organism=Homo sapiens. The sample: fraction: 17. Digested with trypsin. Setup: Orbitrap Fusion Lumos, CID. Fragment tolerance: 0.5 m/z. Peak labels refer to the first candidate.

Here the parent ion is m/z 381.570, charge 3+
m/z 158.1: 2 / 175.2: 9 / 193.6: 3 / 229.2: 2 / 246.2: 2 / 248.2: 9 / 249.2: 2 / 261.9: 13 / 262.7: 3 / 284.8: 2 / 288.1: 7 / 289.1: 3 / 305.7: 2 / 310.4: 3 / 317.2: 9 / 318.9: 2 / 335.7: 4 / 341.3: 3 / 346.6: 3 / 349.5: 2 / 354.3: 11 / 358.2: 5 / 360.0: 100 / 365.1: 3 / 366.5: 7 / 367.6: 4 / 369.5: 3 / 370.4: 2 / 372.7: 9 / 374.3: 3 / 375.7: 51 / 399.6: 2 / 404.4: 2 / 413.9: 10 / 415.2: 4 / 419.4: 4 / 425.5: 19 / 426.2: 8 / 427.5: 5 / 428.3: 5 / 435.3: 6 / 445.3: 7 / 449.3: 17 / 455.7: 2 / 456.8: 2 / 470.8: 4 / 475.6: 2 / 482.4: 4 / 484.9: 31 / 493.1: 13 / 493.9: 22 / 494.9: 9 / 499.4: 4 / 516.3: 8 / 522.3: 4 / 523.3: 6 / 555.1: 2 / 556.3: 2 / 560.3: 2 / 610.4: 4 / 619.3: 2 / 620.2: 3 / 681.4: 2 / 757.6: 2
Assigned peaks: 175.2 [y1 +R], 246.2 [y2 +A], 317.2 [y3 +A], 445.3 [y4 +Q], 516.3 [y5 +A], 499.4 [b2 +(tmt)-RL], 413.9 [b5++ +QAQ], 449.3 [b6++ +A], 484.9 [b7++ +A], 482.4 [b2-NH3], 610.4 [b3-NH3], 375.7 [precursor-H2O+++]
Top hit: (tmt)-RLQAQAAR
Conf.: firm
Other candidates: none in contention
Modifications: a TMT 6/10/11-plex tag on the N-terminus
Molecular formula: C45[13C]4H88N17[15N]O13
Intensity explained: 31%
Measured neutral mass: 1141.688 Da